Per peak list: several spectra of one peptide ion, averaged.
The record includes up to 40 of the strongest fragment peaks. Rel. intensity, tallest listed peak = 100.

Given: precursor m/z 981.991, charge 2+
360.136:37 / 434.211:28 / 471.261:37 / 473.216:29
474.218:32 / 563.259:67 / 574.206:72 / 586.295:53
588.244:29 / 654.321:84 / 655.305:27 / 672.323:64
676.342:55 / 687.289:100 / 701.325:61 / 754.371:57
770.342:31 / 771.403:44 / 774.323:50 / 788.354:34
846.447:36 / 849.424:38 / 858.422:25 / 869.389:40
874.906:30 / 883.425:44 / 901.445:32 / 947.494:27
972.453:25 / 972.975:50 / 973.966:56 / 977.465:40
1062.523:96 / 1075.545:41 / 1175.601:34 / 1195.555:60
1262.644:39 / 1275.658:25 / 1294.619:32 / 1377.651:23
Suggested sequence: LTEELDSIDTGLLEEASK [99%]
PTMs: none
Theoretical neutral mass: 1961.9681 Da
Cleavages seen: 11 of 17
Peak assignments:
int. TEE: 360.136
y(4): 434.211
b(4): 473.216
y(5): 563.259
b(5): 586.295
y(6): 676.342
b(6): 701.325
b(7)-H2O: 770.342
y(7)-H2O: 771.403
b(7): 788.354
y(8): 846.447
y(16)^2+: 874.906
b(8)-H2O: 883.425
b(8): 901.445
y(9): 947.494
prec-H2O^2+: 972.975
y(10): 1062.523
y(11): 1175.601
y(12): 1262.644
y(13): 1377.651

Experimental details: The origin of the sample is Zea mays. Fragmentation used: CID.